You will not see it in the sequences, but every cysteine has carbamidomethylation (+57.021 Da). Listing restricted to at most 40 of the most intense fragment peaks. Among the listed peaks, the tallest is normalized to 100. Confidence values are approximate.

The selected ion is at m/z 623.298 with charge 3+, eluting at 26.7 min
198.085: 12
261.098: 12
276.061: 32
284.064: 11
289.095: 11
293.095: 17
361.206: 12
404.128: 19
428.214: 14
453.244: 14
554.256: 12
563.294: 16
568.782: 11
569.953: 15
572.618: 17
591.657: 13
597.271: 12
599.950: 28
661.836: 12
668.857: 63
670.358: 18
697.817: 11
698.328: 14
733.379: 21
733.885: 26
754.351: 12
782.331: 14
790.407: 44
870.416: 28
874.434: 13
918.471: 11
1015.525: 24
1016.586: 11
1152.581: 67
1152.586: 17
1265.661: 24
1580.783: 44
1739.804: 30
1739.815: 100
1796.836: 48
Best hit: AGCDQALHPVQQAMVDK, firm, 99%
Chemical formula: C77H126N24O26S2 | Monoisotopic mass: 1866.8717 Da | Share of listed intensity explained: 56% | Bonds covered: 11 of 16 | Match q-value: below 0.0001 | Source protein: Xanthine dehydrogenase small subunit (CCNA_02702, A0A0H3CB95) | Residues: 92-108 | Observed mass: 1866.872 Da | Order not fixed by the main ion series: V10-Q12, A13-M14, V15-K17
Matched peaks:
198.085: 12 n/a
261.098: 12 a3
276.061: 32 n/a
284.064: 11 n/a
289.095: 11 b3
293.095: 17 n/a
361.206: 12 y3
404.128: 19 b4
428.214: 14 int DQAL
453.244: 14 int PVQQ
554.256: 12 n/a
563.294: 16 y5
568.782: 11 n/a
569.953: 15 n/a
572.618: 17 n/a
591.657: 13 n/a
597.271: 12 n/a
599.950: 28 n/a
661.836: 12 n/a
668.857: 63 y12^2
670.358: 18 n/a
697.817: 11 n/a
698.328: 14 n/a
733.379: 21 n/a
733.885: 26 n/a
754.351: 12 b14^2
782.331: 14 n/a
790.407: 44 y14^2
870.416: 28 y15^2
874.434: 13 n/a
918.471: 11 y8
1015.525: 24 y9
1016.586: 11 n/a
1152.581: 67 y10
1152.586: 17 n/a
1265.661: 24 y11
1580.783: 44 n/a
1739.804: 30 n/a
1739.815: 100 y15
1796.836: 48 y16

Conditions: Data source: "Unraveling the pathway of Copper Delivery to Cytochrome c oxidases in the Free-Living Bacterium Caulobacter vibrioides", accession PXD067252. Source organism: Caulobacter vibrioides NA1000. Experimental condition: strain: NA1000; material: whole cells. Proteins were digested with trypsin. Spectra from timsTOF Pro.